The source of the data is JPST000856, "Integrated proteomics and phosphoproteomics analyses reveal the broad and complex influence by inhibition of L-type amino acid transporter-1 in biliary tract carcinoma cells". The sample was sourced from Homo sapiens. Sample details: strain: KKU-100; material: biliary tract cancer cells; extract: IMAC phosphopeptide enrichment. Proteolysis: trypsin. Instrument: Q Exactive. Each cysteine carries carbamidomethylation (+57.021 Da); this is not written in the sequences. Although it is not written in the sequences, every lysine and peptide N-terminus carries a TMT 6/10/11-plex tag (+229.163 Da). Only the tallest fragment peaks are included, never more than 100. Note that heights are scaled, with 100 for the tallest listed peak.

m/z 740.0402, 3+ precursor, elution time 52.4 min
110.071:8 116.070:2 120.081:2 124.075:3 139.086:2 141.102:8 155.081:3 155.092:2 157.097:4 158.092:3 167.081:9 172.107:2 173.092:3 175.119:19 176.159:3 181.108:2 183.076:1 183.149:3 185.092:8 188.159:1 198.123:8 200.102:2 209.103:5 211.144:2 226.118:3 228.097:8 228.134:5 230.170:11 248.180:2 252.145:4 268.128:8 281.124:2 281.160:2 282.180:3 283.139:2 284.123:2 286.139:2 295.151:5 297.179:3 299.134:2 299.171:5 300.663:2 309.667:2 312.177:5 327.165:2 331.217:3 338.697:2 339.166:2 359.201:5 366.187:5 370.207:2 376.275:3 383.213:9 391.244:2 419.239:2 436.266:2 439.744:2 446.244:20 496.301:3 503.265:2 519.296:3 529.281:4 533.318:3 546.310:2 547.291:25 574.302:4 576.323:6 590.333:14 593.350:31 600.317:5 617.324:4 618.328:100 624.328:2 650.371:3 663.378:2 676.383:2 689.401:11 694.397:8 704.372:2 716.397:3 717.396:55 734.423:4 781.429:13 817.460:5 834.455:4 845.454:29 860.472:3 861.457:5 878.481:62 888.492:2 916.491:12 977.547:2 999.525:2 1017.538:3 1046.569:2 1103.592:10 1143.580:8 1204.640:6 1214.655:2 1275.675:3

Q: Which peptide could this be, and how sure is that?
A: TDTAVQATGS[Phospho]VPSTPIAHR
Estimated probability: 99%

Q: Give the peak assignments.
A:
| m/z | ion |
|---|---|
| 110.071 | imm(H) |
| 155.081 | internal TA-H2O |
| 157.097 | internal PS-CO |
| 158.092 | y(1)-NH3 |
| 167.081 | internal PS-H2O |
| 172.107 | internal QA-CO |
| 173.092 | internal TA |
| 175.119 | y(1) |
| 181.108 | internal AH-CO |
| 183.149 | internal PI-CO |
| 185.092 | internal PS |
| 200.102 | internal QA |
| 209.103 | internal AH |
| 211.144 | internal PI |
| 228.134 | internal VQ |
| 230.170 | whole tag |
| 268.128 | internal PST-H2O |
| 282.180 | internal PIA |
| 286.139 | internal PST |
| 295.151 | y(2)-NH3 |
| 297.179 | y(5) 2+ |
| 299.171 | internal AVQ |
| 312.177 | y(2) |
| 331.217 | b(1) |
| 338.697 | y(6)-H2O 2+ |
| 366.187 | y(3)-NH3 |
| 370.207 | internal AVQA |
| 383.213 | y(3) |
| 419.239 | internal PIAH |
| 439.744 | y(8) 2+ |
| 446.244 | b(2) |
| 496.301 | y(4) |
| 519.296 | a(3) |
| 529.281 | b(3)-H2O |
| 547.291 | b(3) |
| 576.323 | y(5)-NH3 |
| 590.333 | a(4) |
| 593.350 | y(5) |
| 600.317 | b(4)-H2O |
| 618.328 | b(4) |
| 676.383 | y(6)-H2O |
| 689.401 | a(5) |
| 694.397 | y(6) |
| 717.396 | b(5) |
| 781.429 | y(7) |
| 817.460 | a(6) |
| 845.454 | b(6) |
| 860.472 | y(8)-H2O |
| 861.457 | y(8)-NH3 |
| 878.481 | y(8) |
| 888.492 | a(7) |
| 916.491 | b(7) |
| 977.547 | y(9) |
| 999.525 | b(8)-H2O |
| 1017.538 | b(8) |
| 1046.569 | y(10)-H3PO4 |
| 1103.592 | y(11)-H3PO4 |
| 1143.580 | b(10)-H3PO4 |
| 1204.640 | y(12)-H3PO4 |
| 1275.675 | y(13)-H3PO4 |